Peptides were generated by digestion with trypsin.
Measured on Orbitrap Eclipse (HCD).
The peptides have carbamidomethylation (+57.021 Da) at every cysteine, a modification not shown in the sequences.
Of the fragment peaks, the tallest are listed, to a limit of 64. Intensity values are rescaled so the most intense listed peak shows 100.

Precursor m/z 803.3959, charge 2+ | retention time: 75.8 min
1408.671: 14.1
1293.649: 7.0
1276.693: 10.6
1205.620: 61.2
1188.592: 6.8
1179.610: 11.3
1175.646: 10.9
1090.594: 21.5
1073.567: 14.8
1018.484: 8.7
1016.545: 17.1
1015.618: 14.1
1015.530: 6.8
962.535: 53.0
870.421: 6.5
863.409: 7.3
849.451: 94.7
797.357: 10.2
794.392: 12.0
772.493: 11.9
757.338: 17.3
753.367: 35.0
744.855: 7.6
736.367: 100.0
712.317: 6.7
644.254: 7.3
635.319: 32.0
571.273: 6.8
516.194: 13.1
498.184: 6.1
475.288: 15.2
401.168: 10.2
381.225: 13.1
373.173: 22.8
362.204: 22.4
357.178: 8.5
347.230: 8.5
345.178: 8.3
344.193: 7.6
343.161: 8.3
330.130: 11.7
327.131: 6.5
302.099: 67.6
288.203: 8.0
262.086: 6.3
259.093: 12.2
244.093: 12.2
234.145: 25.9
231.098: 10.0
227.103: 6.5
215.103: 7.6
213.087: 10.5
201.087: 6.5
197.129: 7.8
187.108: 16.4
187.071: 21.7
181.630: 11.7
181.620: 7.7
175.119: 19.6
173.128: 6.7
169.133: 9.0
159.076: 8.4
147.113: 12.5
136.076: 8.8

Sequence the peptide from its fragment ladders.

The precursor appears at m/z 803.3959 with charge 2+; its neutral mass is 1604.777 Da.

y ions read from the C-terminal end; the starting point is water plus a proton (19.018):
y1 147.113: +128.095 = K
y2 234.145: +87.032 = S
y3 362.204: +128.059 = Q
y4 475.288: +113.084 = L/I
y5 635.319: +160.031 = C(+57.02)
y6 736.367: +101.048 = T
y7 849.451: +113.084 = L/I
y8 962.535: +113.084 = L/I
y9 1090.594: +128.059 = Q
y10 1205.620: +115.026 = D
Taking the last y ion from MH+ leaves 400.16 = an unassigned stretch

Reading the b ions from the N-terminus, with a proton (1.007) as the start:
b? 187.071: +186.064 = a gap that could be W, or A + D, or E + G
b? 302.099: +115.028 = D
b? 401.168: +99.069 = V
b? 516.194: +115.026 = D
b? 644.254: +128.060 = Q
b? 757.338: +113.084 = L/I
b? 870.421: +113.083 = L/I

These steps get as far as <186.064>DVDQLLTCLQSK, leaving the gaps open. L stands for leucine or isoleucine, which have the same mass.

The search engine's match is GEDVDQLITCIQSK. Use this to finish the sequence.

186.064 Da is GE, whose residues add up to 186.064.
Calculated mass 1604.772 Da; observed 1604.777 Da.

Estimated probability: 99%
Matched peaks: {"y1": 147.113, "y2": 234.145, "y3": 362.204, "y4": 475.288, "y5": 635.319, "y6": 736.367, "y7": 849.451, "y8": 962.535, "y9": 1090.594, "y10": 1205.620, "b2": 187.071, "b3": 302.099, "b4": 401.168, "b5": 516.194, "b6": 644.254, "b7": 757.338, "b8": 870.421, "y3-H2O": 344.193, "y3-NH3": 345.178, "y9-NH3": 1073.567, "y10-NH3": 1188.592, "b5-H2O": 498.184, "a2": 159.076, "a4": 373.173, "parent-H2O^2+": 794.392, "int. DV-CO": 187.108, "int. DV": 215.103, "int. DQ": 244.093, "int. TC": 262.086, "int. DVD": 330.130, "int. VDQ": 343.161, "int. DQL": 357.178}